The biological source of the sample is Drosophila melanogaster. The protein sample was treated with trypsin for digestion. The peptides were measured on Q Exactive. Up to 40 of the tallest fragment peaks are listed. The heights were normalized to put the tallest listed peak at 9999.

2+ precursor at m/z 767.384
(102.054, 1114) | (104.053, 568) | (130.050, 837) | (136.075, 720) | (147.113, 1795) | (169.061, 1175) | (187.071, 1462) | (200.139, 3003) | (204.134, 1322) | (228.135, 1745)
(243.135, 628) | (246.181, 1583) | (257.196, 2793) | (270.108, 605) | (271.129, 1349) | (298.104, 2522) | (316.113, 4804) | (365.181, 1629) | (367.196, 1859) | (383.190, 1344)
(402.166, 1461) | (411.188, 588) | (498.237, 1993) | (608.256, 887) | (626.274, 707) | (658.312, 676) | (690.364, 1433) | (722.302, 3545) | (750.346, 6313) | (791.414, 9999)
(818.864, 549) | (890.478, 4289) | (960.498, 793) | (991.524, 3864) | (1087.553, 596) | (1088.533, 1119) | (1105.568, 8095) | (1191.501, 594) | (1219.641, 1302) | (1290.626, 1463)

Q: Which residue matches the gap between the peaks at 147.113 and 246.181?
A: The distance between the peaks is 99.068, which fits the residue mass of valine (V), 99.068.

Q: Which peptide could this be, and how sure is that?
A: EGEINTVTSDEIVK
Confidence: firm
Runners-up: -

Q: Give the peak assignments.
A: 147.113 = y1 | 246.181 = y2 | 690.364 = y6 | 791.414 = y7 | 890.478 = y8 | 991.524 = y9 | 1105.568 = y10 | 187.071 = b2 | 316.113 = b3 | 1087.553 = y10-H2O | 169.061 = b2-H2O | 298.104 = b3-H2O | 411.188 = b4-H2O | 626.274 = b6-H2O | 102.054 = a1 | 200.139 = internal-IN-CO | 228.135 = internal-IN | 243.135 = internal-EI